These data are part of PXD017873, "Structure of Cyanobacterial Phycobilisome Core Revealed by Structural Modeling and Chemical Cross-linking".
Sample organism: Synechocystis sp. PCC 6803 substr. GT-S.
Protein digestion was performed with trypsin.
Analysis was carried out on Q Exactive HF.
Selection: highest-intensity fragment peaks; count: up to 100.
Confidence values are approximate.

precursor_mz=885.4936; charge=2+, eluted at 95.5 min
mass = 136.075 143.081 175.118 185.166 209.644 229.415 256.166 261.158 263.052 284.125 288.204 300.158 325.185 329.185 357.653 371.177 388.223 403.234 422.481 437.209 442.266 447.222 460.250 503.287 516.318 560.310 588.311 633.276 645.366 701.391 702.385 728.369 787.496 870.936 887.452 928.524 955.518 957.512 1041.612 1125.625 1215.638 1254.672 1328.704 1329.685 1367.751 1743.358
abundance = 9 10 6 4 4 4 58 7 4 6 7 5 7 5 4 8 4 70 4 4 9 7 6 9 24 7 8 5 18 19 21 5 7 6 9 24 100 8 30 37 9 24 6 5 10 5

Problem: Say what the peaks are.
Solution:
143.081 → b1
256.166 → b2
261.158 → LF internal
300.158 → LEG internal
325.185 → LPN internal
403.234 → b3
447.222 → FLEG internal
503.287 → y4
516.318 → b4
645.366 → b5
702.385 → b6
955.518 → y8
1125.625 → y10
1254.672 → y11
1367.751 → y12

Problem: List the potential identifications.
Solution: [Carbamyl]-VLFLEGLPNLQNLEK
Conf.: very likely